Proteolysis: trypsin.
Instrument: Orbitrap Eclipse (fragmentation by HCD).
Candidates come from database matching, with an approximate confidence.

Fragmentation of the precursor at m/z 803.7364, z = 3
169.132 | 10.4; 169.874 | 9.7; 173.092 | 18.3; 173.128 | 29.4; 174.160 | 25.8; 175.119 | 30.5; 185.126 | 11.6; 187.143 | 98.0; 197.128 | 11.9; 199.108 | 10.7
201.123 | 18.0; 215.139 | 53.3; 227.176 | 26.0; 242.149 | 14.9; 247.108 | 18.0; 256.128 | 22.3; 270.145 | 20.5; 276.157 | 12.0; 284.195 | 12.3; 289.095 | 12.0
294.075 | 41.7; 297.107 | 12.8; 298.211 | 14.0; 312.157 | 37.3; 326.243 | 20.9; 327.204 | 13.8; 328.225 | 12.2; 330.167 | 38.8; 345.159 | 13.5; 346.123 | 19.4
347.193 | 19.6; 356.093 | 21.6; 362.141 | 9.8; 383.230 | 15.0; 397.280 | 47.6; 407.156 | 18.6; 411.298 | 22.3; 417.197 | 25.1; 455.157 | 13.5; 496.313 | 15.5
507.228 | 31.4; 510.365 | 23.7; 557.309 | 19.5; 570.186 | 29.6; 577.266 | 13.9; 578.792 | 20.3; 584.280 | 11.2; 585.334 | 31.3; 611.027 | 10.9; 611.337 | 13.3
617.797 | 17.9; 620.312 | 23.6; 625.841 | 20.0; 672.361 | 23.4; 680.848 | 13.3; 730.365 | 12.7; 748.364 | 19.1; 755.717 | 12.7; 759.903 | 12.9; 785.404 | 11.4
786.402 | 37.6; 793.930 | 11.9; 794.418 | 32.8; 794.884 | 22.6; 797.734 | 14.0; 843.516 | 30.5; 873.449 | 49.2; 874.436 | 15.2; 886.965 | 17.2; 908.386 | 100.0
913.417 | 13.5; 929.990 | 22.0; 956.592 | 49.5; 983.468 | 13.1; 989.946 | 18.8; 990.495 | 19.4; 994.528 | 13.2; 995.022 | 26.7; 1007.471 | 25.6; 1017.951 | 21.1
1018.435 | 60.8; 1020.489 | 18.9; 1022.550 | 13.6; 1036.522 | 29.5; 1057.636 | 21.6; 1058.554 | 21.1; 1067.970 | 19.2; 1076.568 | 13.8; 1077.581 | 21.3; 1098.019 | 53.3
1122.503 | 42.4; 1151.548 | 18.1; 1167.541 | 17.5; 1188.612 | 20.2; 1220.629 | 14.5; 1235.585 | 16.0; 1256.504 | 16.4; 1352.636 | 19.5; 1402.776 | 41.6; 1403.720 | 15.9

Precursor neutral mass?
2408.187 Da, i.e. (m/z − 1.00728) × 3.

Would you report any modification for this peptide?
Yes. What should be reported: carbamidomethylation on C14 and carbamidomethylation on C17.

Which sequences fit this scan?
TLLVRPYITTEDVC[+57.0215]QLC[+57.0215]AEK [near certain]

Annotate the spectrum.
y2 +EK	276.157
y3 +A	347.193
y4 +C[+57.0215]	507.228
y5 +L	620.312
y6 +Q	748.364
y7 +C[+57.0215]	908.386
y8 +V	1007.471
y9 +D	1122.503
b2 +TL	215.139
b3 +L	328.225
b7	843.516
b8 +I	956.592
b9 +T	1057.636
b12 +TED	1402.776
y3-NH3	330.167
y6-H2O	730.365
y16-NH3²⁺	983.468
b2-H2O	197.128
b15-NH3²⁺	886.965
b18-H2O²⁺	1058.554
a2	187.143
precursor-H2O³⁺	797.734
LLV internal	326.243
LC[+57.0215]A internal	345.159